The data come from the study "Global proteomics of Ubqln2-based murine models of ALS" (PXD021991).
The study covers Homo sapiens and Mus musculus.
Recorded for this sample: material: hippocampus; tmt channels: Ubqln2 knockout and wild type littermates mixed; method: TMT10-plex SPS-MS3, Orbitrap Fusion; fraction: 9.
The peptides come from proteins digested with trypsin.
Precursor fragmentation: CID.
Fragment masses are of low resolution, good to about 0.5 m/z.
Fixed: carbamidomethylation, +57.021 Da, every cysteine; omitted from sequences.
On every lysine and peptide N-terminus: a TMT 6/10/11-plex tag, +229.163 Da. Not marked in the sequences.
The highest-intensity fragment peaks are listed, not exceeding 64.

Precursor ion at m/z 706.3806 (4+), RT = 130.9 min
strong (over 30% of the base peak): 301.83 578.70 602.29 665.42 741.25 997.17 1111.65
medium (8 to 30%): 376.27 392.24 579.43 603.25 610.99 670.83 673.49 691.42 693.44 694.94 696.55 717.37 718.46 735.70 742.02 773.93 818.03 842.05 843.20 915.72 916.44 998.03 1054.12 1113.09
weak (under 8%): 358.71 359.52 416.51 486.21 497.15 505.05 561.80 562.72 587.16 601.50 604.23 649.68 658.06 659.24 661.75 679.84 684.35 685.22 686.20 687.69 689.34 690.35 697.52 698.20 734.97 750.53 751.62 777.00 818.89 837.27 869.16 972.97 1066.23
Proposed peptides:
#1 QQTPDKPSPNMFYIDPEK 99%
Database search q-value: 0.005; Order taken from the database: Q1-Q2, T3-P4, D5-K6, P7-S8, N10-M11, P16-E17
Peak assignments: 301.83 is y3 2+, 376.27 is y1, 486.21 is b2, 578.70 is b6 2+, 602.29 is y3, 603.25 is y3 13C, 670.83 is b8 2+, 684.35 is b4, 693.44 is y9 2+, 717.37 is y4, 718.46 is y4 13C, 842.05 is b11 2+, 915.72 is b12 2+, 997.17 is b13 2+